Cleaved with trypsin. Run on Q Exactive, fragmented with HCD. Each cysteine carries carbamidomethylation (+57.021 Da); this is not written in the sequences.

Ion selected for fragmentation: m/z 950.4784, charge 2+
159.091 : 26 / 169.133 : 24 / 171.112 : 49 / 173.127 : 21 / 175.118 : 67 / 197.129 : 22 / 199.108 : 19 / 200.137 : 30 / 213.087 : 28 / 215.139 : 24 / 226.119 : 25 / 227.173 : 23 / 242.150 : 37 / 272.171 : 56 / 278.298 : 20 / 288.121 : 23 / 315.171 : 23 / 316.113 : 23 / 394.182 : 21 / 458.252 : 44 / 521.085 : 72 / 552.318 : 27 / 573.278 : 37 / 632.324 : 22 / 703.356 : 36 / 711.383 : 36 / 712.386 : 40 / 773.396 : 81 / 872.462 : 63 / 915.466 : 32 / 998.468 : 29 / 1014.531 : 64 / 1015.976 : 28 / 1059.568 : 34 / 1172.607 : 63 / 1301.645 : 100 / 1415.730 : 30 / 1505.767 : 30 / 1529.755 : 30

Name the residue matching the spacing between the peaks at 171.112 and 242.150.
Observed difference: 71.038. Matching residue: alanine (A). Residue mass: 71.037.

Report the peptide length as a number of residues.
The peptide has 17 residues.

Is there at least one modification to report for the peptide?
No.

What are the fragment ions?
175.118 (y1) | 272.171 (y2) | 458.252 (y3) | 573.278 (y4) | 773.396 (y6) | 872.462 (y7) | 1172.607 (y10) | 1301.645 (y11) | 1529.755 (y13) | 171.112 (b2) | 242.150 (b3) | 316.113 (internal AED) | 159.091 (Imm-W)

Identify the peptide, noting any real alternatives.
GLAEDIENSVVSIDWPR (prob. 99%)